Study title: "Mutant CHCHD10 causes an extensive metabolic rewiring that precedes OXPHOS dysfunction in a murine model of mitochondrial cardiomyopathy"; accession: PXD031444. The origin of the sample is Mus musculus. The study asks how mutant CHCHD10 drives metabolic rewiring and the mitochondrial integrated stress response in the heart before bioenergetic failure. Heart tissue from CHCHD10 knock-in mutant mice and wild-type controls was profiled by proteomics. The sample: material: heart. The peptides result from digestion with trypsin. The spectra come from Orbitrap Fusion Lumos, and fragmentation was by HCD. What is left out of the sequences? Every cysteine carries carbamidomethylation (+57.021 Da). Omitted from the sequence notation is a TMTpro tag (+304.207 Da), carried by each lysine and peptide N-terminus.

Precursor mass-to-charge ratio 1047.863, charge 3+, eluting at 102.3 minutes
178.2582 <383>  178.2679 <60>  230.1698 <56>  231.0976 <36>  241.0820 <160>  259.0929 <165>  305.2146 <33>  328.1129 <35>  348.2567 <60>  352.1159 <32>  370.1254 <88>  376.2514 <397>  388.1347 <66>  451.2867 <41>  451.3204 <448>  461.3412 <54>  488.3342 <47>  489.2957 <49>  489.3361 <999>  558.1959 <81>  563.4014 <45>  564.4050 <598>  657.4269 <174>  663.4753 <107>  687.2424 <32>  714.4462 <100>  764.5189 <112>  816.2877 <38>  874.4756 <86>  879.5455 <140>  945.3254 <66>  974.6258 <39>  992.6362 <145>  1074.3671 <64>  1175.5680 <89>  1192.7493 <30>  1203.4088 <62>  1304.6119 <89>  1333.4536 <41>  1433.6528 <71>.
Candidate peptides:
1. AIPAGCGDEEEEEEESILDTVLK	99%
Chemical formula: C121[13C]14H219N27[15N]4O51S | Calculated monoisotopic mass: 3140.5568 Da | Backbone bonds with an ion: 15 of 22 | Protein match: Complexin-2 (Cplx2, P84086) | Position in protein: 100-122 | Protein's organism: Mus musculus | Precursor neutral mass: 3140.567 Da
Peak annotations: 451.3204 -> y1, 564.4050 -> y2, 663.4753 -> y3, 764.5189 -> y4, 879.5455 -> y5, 992.6362 -> y6, 1192.7493 -> y8, 376.2514 -> b1, 489.3361 -> b2, 657.4269 -> b4, 714.4462 -> b5, 874.4756 -> b6, 1175.5680 -> b9, 1304.6119 -> b10, 1433.6528 -> b11, 974.6258 -> y6-H2O, 348.2567 -> a1, 461.3412 -> a2, 231.0976 -> int EE-CO, 241.0820 -> int EE-H2O, 259.0929 -> int EE, 370.1254 -> int EEE-H2O, 388.1347 -> int EEE, 558.1959 -> int PAGCGD, 305.2146 -> intact tag